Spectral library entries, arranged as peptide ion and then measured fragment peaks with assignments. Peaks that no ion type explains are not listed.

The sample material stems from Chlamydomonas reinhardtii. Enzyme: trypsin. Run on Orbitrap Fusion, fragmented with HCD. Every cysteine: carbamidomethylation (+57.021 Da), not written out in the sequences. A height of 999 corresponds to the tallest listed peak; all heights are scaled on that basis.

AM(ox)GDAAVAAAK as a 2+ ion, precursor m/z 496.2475
129.102 154 y1-H2O
155.082 159 b2-CH4SO
218.150 186 y2
219.080 318 b2
289.187 111 y3
360.224 179 y4
428.729 422 y10-CH4SO++
452.217 98 y10-NH3++
459.292 145 y5
460.729 166 y10++
464.248 340 precursor-CH4SO++
530.329 219 y6
716.393 144 y8
773.414 999 y9
Confidence in the match: very strong, 99%

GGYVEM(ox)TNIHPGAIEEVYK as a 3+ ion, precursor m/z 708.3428
129.102 66 y1-H2O
130.086 78 y1-NH3
136.076 999 Y immonium
147.113 81 y1
278.113 425 b3
310.176 96 y2
349.186 118 a4
377.182 76 b4
597.287 67 internal-PGAIEE
685.358 74 y12++
735.884 158 y13++
736.385 181 y13++ M+1
809.400 241 y14++
809.902 263 y14++ M+1
841.923 156 y15-CH4SO++
864.916 213 y15-H2O++
873.922 475 y15++
874.424 608 y15++ M+1
923.457 336 y16++
1005.525 424 y9
1142.583 95 y10
Confidence in the match: very strong, 99%